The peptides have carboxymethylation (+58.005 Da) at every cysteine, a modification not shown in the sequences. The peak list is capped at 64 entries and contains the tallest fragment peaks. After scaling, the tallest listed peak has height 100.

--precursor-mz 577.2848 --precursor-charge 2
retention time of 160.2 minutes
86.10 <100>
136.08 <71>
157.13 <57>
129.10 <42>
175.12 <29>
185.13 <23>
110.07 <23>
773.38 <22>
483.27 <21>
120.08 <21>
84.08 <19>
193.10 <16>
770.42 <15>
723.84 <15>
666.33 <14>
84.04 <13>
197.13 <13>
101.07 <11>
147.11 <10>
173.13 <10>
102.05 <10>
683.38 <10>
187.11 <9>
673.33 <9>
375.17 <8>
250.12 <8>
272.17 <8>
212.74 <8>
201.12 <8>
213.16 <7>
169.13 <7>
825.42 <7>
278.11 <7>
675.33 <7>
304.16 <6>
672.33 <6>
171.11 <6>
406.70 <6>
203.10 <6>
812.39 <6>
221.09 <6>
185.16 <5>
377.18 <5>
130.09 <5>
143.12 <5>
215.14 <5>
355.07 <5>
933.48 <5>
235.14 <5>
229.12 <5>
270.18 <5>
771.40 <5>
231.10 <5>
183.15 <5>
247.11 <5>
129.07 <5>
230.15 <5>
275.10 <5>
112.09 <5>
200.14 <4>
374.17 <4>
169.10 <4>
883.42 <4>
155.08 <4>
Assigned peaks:
175.12  y1
272.17  y2
483.27  y4
683.38  y6
770.42  y7
933.48  y8
221.09  b2
193.10  a2
86.10  imm. L/I
112.09  imm. R-NH3
136.08  imm. Y
What it could be: {"GYYSSLPNPR": "85%"}
Modified residues: none; Monoisotopic mass: 1152.5564 Da; Error: -1.1 ppm; Matched intensity: 35%; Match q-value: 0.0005; Protein match: Semaphorin-7A (SEMA7A, U3NLN1); Location: 349-358; Taxon: Callithrix jacchus; Order taken from the database: G1-Y2, S5-L6, P7-N8

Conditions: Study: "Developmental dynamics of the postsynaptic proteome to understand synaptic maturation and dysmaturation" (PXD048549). Species in the dataset: Callithrix jacchus and Mus musculus. The digesting enzyme was trypsin. The measurements used Q Exactive HF-X as the mass spectrometer and HCD for fragmentation.